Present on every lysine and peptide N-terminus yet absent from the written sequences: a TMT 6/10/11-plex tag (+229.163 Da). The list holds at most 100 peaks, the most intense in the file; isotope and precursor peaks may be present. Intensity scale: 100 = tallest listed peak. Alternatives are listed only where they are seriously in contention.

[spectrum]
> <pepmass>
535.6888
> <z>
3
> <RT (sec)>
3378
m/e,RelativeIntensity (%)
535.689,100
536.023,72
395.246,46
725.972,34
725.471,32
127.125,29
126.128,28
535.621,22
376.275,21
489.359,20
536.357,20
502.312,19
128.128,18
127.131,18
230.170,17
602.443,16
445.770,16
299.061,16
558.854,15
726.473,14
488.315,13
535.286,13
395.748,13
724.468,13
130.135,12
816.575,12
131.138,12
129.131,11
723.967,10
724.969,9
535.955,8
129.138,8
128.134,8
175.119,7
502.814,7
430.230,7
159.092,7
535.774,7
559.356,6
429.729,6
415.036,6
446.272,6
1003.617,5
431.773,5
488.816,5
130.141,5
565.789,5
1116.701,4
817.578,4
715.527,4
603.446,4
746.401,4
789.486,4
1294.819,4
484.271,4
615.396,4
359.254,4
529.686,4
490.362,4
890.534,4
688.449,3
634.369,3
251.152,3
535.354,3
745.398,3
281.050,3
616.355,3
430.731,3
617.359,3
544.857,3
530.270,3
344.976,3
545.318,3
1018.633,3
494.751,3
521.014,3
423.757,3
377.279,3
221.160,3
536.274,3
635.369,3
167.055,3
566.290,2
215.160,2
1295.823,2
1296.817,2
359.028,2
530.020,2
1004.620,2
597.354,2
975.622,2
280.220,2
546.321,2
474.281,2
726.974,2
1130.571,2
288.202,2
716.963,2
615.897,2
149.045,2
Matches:
1. KSDTIIIK - 99%
Modifications: only the fixed ones; Elemental formula: C65[13C]12H136N13[15N]3O19; Monoisotopic mass: 1604.0481 Da; Matched intensity: 64%; Bond coverage: 6 of 7; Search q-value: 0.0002; Protein: FI21236p1 (rump, Q9VHC7); Position in protein: 561-568; Precursor neutral mass: 1604.045 Da; Order not shown by the fragments: S2-D3
Assigned peaks:
y1: 376.275
y2: 489.359
y3: 602.443
y4: 715.527
y5: 816.575
y7: 1018.633
b3: 789.486
b3^2: 395.246
b4: 890.534
b4^2: 445.770
b5: 1003.617
b5^2: 502.312
b6: 1116.701
b6^2: 558.854
b7^2: 615.396
a5: 975.622
parent-H2O^3: 529.686
parent^3: 535.689
cleaved tag: 230.170
tag reporter: 126.128
tag reporter: 127.125
tag reporter: 127.131
tag reporter: 128.128
tag reporter: 128.134
tag reporter: 129.131
tag reporter: 129.138
tag reporter: 130.135
tag reporter: 130.141
tag reporter: 131.138
y1 isotope: 377.279
b3^2 isotope: 395.748
b4^2 isotope: 446.272
y2 isotope: 490.362
b5^2 isotope: 502.814
parent-H2O^3 isotope: 530.020
parent^3 isotope: 536.023
parent^3 2nd isotope: 536.357
b6^2 isotope: 559.356
y3 isotope: 603.446
b7^2 isotope: 615.897
y5 isotope: 817.578
b5 isotope: 1004.620

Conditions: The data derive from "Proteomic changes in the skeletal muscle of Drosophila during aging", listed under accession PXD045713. Organism of origin: Drosophila melanogaster. Conditions of this sample: run type: fraction series; strain: w1118; material: thorax (skeletal muscle), male; mixed conditions: age 1 week and 8 weeks; fraction: 2. Cleavage enzyme: trypsin. The measurements used Orbitrap Fusion as the mass spectrometer and HCD for fragmentation.